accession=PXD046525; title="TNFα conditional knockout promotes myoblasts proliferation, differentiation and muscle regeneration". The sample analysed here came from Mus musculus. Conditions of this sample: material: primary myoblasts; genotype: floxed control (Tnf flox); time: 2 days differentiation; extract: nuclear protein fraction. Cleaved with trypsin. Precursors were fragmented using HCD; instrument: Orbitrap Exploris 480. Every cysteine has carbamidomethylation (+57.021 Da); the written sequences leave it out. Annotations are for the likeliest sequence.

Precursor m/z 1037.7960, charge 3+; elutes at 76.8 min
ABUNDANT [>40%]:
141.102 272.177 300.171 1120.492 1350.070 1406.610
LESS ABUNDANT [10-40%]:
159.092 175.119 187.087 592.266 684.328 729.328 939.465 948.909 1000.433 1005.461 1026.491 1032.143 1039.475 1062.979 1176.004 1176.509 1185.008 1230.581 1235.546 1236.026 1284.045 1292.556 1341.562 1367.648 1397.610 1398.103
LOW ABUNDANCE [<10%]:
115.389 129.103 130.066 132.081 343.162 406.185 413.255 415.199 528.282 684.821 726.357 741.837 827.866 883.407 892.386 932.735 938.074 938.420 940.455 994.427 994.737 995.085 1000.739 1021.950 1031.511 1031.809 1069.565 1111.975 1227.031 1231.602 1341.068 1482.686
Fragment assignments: y1+ at 175.119, y3+ at 406.185, y4+ at 592.266, y5+ at 729.328, y7+ at 939.465, y8+ at 1026.491, y10+ at 1230.581, y11+ at 1367.648, y11++ at 684.328, y12+ at 1482.686, y12++ at 741.837, y14++ at 827.866, y16++ at 948.909, y17++ at 1005.461, y18++ at 1062.979, y19++ at 1120.492, y20++ at 1185.008, y21++ at 1235.546, y22++ at 1292.556, y23++ at 1350.070, y24++ at 1406.610, y24+++ at 938.074, b2+ at 300.171, b3+ at 413.255, b4+ at 528.282, y19-NH3++ at 1111.975, y20-H2O++ at 1176.004, y20-NH3++ at 1176.509, y21-NH3++ at 1227.031, y22-NH3++ at 1284.045, y23-H2O++ at 1341.068, y23-NH3++ at 1341.562, y24-H2O++ at 1397.610, y24-NH3++ at 1398.103, b6-NH3+ at 726.357, a2+ at 272.177, internal-LDN at 343.162, internal-WLD at 415.199, imm. W at 159.092
Best match: LWLDNTEN[Deamidated]DLNQGDDHGFSPLHWACR [near certain, 99%]
Mods: deamidation on N8
Error: +2.7 ppm
Backbone bonds with an ion: 19 of 25
From protein: Scaffold protein ILK (Ilk, O55222)
Organism: Mus musculus
Neutral mass: 3110.366 Da